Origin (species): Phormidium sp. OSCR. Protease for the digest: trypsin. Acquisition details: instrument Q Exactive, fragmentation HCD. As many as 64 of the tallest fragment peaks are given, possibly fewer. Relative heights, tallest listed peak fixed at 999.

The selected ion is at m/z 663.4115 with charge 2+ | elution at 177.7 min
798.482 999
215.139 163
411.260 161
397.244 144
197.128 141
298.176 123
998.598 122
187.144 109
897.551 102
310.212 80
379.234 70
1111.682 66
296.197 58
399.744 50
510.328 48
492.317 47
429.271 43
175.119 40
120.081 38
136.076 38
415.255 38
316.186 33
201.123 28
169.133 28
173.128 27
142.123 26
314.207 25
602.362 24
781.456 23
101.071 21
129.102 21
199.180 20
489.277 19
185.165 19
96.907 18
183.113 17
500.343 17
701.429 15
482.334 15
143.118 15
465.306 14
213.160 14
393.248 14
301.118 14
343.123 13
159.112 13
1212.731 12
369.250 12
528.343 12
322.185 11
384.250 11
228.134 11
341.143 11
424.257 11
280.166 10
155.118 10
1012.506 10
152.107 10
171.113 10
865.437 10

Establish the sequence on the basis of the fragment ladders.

The precursor sits at m/z 663.4115 with charge 2+, so the neutral mass is 1324.808 Da.

Start at 19.018 (water plus a proton) and follow the y series from the C-terminus:
y1 175.119: +156.101 = R
y ion 489.277: +314.158 = a gap, perhaps K + W
y ion 602.362: +113.085 = L/I
y ion 701.429: +99.067 = V
y ion 798.482: +97.053 = P
y ion 897.551: +99.069 = V
y ion 998.598: +101.047 = T
y ion 1111.682: +113.084 = L/I
y ion 1212.731: +101.049 = T
From the end of the y ladder to the whole peptide (MH+): 113.08 = L/I

The b series is read from the N-terminus and starts from a proton (1.007):
b2 215.139: +214.132 = a gap, perhaps L/I + T
b4 429.271: +214.132 = a gap, perhaps L/I + T
b5 528.343: +99.072 = V

Sequence with mass gaps: LTLTVPVL{314.158}R. L is written for L/I.

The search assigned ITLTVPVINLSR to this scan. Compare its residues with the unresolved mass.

NLS weighs 314.159, for the gap of 314.158.
Calculated mass 1324.808 Da; observed 1324.808 Da.

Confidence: 99%
Matched peaks:
- 173.128: int. TV-CO
- 175.119: y1
- 183.113: int. TV-H2O
- 185.165: int. VI-CO
- 187.144: a2
- 197.128: b2-H2O
- 201.123: int. TV
- 213.160: int. VI
- 215.139: b2
- 228.134: int. IN
- 280.166: int. TVP-H2O
- 296.197: int. VPV
- 298.176: int. TVP
- 310.212: b3-H2O
- 314.207: int. LTV
- 316.186: int. TLT
- 397.244: int. TVPV
- 399.744: y7(2+)
- 411.260: b4-H2O
- 415.255: int. TLTV
- 424.257: int. PVIN
- 429.271: b4
- 489.277: y4
- 500.343: a5
- 510.328: b5-H2O
- 528.343: b5
- 602.362: y5
- 701.429: y6
- 781.456: y7-NH3
- 798.482: y7
- 897.551: y8
- 998.598: y9
- 1111.682: y10
- 1212.731: y11